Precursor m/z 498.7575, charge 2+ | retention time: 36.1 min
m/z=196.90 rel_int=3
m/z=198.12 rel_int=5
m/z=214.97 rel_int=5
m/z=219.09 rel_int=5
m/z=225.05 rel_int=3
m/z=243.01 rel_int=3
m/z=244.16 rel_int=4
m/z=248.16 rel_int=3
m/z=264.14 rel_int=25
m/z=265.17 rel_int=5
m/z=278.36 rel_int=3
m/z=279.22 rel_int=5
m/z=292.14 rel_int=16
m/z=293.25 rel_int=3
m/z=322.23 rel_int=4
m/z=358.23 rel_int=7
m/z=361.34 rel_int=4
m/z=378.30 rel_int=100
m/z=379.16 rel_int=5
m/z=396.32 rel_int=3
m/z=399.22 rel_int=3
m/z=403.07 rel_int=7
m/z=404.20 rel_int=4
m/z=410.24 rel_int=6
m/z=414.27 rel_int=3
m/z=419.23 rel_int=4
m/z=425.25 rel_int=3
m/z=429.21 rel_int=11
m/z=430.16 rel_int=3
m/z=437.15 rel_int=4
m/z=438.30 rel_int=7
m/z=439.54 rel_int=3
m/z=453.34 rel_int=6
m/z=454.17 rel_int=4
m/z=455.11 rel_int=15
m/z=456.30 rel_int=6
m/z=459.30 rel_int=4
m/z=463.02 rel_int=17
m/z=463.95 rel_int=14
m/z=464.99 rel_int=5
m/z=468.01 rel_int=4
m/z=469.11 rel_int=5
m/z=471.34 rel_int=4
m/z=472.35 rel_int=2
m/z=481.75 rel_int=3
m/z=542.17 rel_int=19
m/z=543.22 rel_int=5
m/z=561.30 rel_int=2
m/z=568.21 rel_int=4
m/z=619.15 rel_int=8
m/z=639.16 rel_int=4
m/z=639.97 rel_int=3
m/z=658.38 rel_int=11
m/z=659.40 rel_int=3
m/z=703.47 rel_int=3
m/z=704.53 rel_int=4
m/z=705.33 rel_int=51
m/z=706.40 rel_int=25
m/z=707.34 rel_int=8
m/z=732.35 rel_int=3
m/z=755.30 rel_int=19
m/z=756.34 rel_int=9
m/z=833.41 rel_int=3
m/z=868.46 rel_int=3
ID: [Carbamidomethyl]-AYYLANPK 65%
Precursor neutral mass: 995.500 Da
Fragment ions:
m/z=196.90 rel_int=3 assignment=?
m/z=198.12 rel_int=5 assignment=?
m/z=214.97 rel_int=5 assignment=?
m/z=219.09 rel_int=5 assignment=?
m/z=225.05 rel_int=3 assignment=?
m/z=243.01 rel_int=3 assignment=?
m/z=244.16 rel_int=4 assignment=y2
m/z=248.16 rel_int=3 assignment=?
m/z=264.14 rel_int=25 assignment=a2
m/z=265.17 rel_int=5 assignment=?
m/z=278.36 rel_int=3 assignment=?
m/z=279.22 rel_int=5 assignment=?
m/z=292.14 rel_int=16 assignment=b2
m/z=293.25 rel_int=3 assignment=?
m/z=322.23 rel_int=4 assignment=?
m/z=358.23 rel_int=7 assignment=y3
m/z=361.34 rel_int=4 assignment=?
m/z=378.30 rel_int=100 assignment=?
m/z=379.16 rel_int=5 assignment=?
m/z=396.32 rel_int=3 assignment=?
m/z=399.22 rel_int=3 assignment=?
m/z=403.07 rel_int=7 assignment=?
m/z=404.20 rel_int=4 assignment=?
m/z=410.24 rel_int=6 assignment=?
m/z=414.27 rel_int=3 assignment=?
m/z=419.23 rel_int=4 assignment=?
m/z=425.25 rel_int=3 assignment=?
m/z=429.21 rel_int=11 assignment=y4
m/z=430.16 rel_int=3 assignment=y4 isotope
m/z=437.15 rel_int=4 assignment=b3-H2O
m/z=438.30 rel_int=7 assignment=?
m/z=439.54 rel_int=3 assignment=?
m/z=453.34 rel_int=6 assignment=?
m/z=454.17 rel_int=4 assignment=?
m/z=455.11 rel_int=15 assignment=b3
m/z=456.30 rel_int=6 assignment=b3 isotope
m/z=459.30 rel_int=4 assignment=?
m/z=463.02 rel_int=17 assignment=?
m/z=463.95 rel_int=14 assignment=?
m/z=464.99 rel_int=5 assignment=?
m/z=468.01 rel_int=4 assignment=?
m/z=469.11 rel_int=5 assignment=?
m/z=471.34 rel_int=4 assignment=?
m/z=472.35 rel_int=2 assignment=?
m/z=481.75 rel_int=3 assignment=?
m/z=542.17 rel_int=19 assignment=y5
m/z=543.22 rel_int=5 assignment=y5 isotope
m/z=561.30 rel_int=2 assignment=?
m/z=568.21 rel_int=4 assignment=b4
m/z=619.15 rel_int=8 assignment=?
m/z=639.16 rel_int=4 assignment=?
m/z=639.97 rel_int=3 assignment=?
m/z=658.38 rel_int=11 assignment=?
m/z=659.40 rel_int=3 assignment=?
m/z=703.47 rel_int=3 assignment=?
m/z=704.53 rel_int=4 assignment=?
m/z=705.33 rel_int=51 assignment=y6
m/z=706.40 rel_int=25 assignment=y6 isotope
m/z=707.34 rel_int=8 assignment=?
m/z=732.35 rel_int=3 assignment=?
m/z=755.30 rel_int=19 assignment=?
m/z=756.34 rel_int=9 assignment=?
m/z=833.41 rel_int=3 assignment=b7-NH3
m/z=868.46 rel_int=3 assignment=y7

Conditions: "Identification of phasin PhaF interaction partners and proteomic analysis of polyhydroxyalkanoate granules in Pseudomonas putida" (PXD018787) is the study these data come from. The sample under study is from Pseudomonas putida KT2440. The proteins had been digested by trypsin. The mass spectrometer used was LTQ Orbitrap Velos, with CID as the fragmentation method. Fragments were measured at unit resolution, so match them within 0.5 m/z.